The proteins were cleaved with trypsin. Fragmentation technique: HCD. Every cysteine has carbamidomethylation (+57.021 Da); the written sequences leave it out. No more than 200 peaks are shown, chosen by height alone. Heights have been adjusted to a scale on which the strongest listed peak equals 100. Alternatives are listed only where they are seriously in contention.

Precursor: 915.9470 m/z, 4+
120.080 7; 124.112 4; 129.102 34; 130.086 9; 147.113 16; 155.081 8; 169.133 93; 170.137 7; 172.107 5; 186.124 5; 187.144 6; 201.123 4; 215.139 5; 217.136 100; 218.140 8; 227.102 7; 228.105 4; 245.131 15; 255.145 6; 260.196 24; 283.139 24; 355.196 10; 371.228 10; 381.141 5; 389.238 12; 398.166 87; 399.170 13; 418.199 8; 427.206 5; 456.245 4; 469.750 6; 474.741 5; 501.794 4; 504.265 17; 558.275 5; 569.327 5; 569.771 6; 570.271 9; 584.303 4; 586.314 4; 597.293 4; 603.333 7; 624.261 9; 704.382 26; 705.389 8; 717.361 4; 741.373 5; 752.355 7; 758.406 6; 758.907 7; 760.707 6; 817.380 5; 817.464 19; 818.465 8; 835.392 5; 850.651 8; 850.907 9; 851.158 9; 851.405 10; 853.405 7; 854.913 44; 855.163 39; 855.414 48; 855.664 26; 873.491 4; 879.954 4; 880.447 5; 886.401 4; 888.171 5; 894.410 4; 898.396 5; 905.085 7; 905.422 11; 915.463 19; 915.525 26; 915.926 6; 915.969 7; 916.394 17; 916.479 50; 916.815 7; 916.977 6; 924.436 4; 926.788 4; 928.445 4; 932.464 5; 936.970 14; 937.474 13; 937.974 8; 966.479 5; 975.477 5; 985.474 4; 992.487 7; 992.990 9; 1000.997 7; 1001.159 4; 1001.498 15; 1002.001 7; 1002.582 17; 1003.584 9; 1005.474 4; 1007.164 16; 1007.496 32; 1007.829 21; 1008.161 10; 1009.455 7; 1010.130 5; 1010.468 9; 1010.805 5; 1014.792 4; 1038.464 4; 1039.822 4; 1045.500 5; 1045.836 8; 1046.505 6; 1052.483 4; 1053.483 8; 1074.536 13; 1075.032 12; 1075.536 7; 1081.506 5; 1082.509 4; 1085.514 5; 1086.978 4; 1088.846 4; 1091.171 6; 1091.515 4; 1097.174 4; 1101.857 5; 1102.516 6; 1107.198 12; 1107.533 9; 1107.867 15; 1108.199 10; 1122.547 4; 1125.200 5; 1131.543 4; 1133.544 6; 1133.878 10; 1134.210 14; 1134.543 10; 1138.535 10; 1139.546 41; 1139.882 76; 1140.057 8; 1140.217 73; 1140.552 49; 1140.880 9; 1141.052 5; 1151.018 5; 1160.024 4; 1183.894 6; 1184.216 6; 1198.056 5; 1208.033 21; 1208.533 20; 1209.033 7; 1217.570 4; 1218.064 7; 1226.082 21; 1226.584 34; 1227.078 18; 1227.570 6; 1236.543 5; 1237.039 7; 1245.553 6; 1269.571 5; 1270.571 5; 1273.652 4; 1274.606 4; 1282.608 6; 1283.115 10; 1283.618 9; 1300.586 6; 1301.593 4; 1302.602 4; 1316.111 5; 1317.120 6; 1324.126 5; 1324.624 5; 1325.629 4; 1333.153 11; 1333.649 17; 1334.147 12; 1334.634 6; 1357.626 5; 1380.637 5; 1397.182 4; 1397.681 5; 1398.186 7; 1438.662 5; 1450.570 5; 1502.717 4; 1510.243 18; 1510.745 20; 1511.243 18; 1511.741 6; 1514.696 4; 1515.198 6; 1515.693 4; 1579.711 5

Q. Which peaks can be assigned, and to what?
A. 147.113 is y1 +K, 260.196 is y2 +L, 389.238 is y3 +E, 504.265 is y4 +D, 603.333 is y5 +V, 704.382 is y6 +T, 817.464 is y7 +I, 1002.582 is y9 +GK, 501.794 is y9(2+), 758.406 is y13(2+), 879.954 is y15(2+) +QD, 936.970 is y16(2+) +N, 1000.997 is y17(2+) +Q, 1074.536 is y18(2+) +F, 1226.082 is y21(2+) +GDM, 1333.153 is y23(2+) +TI, 1397.182 is y24(2+) +K, 1510.243 is y26(2+) +PE, 1007.164 is y26(3+), 1045.500 is y27(3+) +D, 1107.198 is y29(3+) +GQ, 1139.546 is y30(3+) +P, 854.913 is y30(4+), 245.131 is b2 +LM, 129.102 is y1-18, 130.086 is y1-17, 371.228 is y3-18, 992.487 is y17-17(2+), 1131.543 is y19-17(2+), 1217.570 is y21-17(2+), 597.293 is b11-17(2+), 886.401 is b16-17(2+), 217.136 is a2, 283.139 is int(PGQ), 355.196 is int(PEK), 398.166 is int(PGQD), 456.245 is int(PEKT), 569.327 is int(PEKTI), 624.261 is int(PGQDPE), 120.080 is imm. F, 218.140 is a2 M+1, 399.170 is int(PGQD) M+1, 705.389 is y6 M+1, 758.907 is y13(2+) M+1, 818.465 is y7 M+1, 855.163 is y30(4+) M+1, 855.414 is y30(4+) M+2, 855.664 is y30(4+) M+3, 880.447 is y15(2+) M+1, 937.474 is y16(2+) M+1, 937.974 is y16(2+) M+2, 992.990 is y17-17(2+) M+1, 1001.498 is y17(2+) M+1, 1002.001 is y17(2+) M+2, 1003.584 is y9 M+1, 1007.496 is y26(3+) M+1, 1007.829 is y26(3+) M+2, 1008.161 is y26(3+) M+3, 1045.836 is y27(3+) M+1, 1075.032 is y18(2+) M+1, 1075.536 is y18(2+) M+2, 1107.533 is y29(3+) M+1, 1107.867 is y29(3+) M+2, 1108.199 is y29(3+) M+3, 1139.882 is y30(3+) M+1, 1140.217 is y30(3+) M+2, 1140.552 is y30(3+) M+3, 1218.064 is y21-17(2+) M+1, 1226.584 is y21(2+) M+1, 1227.078 is y21(2+) M+2, 1227.570 is y21(2+) M+3, 1333.649 is y23(2+) M+1, 1334.147 is y23(2+) M+2, 1397.681 is y24(2+) M+1, 1398.186 is y24(2+) M+2, 1510.745 is y26(2+) M+1, 1511.243 is y26(2+) M+2, 1511.741 is y26(2+) M+3

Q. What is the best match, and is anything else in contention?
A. LMPGQDPEKTIGDMFQNQDRNQDGKITVDELK [99%]